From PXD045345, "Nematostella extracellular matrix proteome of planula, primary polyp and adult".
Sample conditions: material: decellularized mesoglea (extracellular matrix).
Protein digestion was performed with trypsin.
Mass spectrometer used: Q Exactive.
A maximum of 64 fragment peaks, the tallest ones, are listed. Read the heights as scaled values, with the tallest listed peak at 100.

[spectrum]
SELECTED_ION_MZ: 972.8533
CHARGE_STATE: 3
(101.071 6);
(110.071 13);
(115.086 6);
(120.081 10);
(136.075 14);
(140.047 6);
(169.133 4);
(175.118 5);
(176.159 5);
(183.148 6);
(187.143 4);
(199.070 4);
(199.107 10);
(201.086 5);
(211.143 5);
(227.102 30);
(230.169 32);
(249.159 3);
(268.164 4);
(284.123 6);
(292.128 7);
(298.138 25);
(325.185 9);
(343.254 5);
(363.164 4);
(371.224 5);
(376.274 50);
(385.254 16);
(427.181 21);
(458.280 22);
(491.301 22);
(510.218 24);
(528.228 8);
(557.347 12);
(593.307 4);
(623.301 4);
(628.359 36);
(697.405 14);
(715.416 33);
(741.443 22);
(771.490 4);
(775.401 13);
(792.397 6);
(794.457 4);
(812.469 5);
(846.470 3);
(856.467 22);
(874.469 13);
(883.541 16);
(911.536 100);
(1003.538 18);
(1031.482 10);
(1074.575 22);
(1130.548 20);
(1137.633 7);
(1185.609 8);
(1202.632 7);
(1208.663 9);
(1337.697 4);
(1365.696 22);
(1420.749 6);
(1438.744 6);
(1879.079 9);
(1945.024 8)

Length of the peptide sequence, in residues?
The peptide has 22 residues.

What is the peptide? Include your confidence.
* (+229.16)-LDVASPVPEAETIYQAFDIHDK(+229.16) - 0.99

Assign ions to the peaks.
911.536: b7
376.274: y1
628.359: y3
715.416: b5
230.169: cleaved tag
227.102: internal-PE
298.138: internal-PEA
491.301: y2
856.467: y5
1074.575: y7
741.443: y4
458.280: b2
1365.696: y9
427.181: internal-PEAE
1003.538: y6
883.541: a7
136.075: immonium Y
697.405: b5-H2O
110.071: immonium H
557.347: b3
120.081: immonium F
199.107: internal-PE-CO
1208.663: b10
1185.609: y8-NH3
528.228: internal-PEAET
1137.633: b9
1202.632: y8
292.128: internal-YQ
1420.749: b12-H2O
101.071: immonium Q
343.254: b1
371.224: y4^2
812.469: b6
201.086: internal-EA
623.301: internal-PVPEAE
794.457: b6-H2O
363.164: internal-YQA
593.307: y8-NH3^2

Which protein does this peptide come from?
Transmembrane protein 214 (NEMVEDRAFT_v1g244785, A7SEU8), residues 35 to 56.

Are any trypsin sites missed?
None present.